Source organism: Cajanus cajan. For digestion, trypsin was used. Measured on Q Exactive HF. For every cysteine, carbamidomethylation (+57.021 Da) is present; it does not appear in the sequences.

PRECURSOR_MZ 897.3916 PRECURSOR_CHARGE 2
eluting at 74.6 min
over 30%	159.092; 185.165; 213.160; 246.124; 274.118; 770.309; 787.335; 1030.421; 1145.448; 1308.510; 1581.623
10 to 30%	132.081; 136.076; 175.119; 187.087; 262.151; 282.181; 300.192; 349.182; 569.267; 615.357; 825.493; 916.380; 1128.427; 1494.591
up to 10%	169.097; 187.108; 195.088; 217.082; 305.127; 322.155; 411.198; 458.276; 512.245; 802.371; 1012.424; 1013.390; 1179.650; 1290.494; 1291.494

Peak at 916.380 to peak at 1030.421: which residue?
Observed difference: 114.041. Matching residue: asparagine (N). Residue mass: 114.043.

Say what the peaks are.
- 175.119: y1 +R
- 262.151: y2 +S
- 349.182: y3 +S
- 512.245: y4 +Y
- 569.267: y5 +G
- 787.335: y6 +W[+31.9898]
- 916.380: y7 +E
- 1030.421: y8 +N
- 1145.448: y9 +D
- 1308.510: y10 +Y
- 1494.591: y11 +W
- 1581.623: y12 +S
- 213.160: b2 +LV
- 300.192: b3 +S
- 770.309: y6-17
- 1013.390: y8-17
- 1128.427: y9-17
- 1290.494: y10-18
- 1291.494: y10-17
- 282.181: b3-18
- 185.165: a2
- 169.097: internal VS-18
- 187.108: internal VS
- 246.124: internal SW-28
- 274.118: internal SW
- 136.076: Imm-Y
- 159.092: Imm-W

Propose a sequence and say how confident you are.
LVSWYDNEW[+31.9898]GYSSR (fairly confident, 90%)

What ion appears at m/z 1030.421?
The ion y8 accounts for m/z 1030.421: the last 8 residues (NEWGYSSR), charge 1+.

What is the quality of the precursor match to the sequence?
The calculated value is m/z 897.3919, and the resulting error is -0.4 ppm.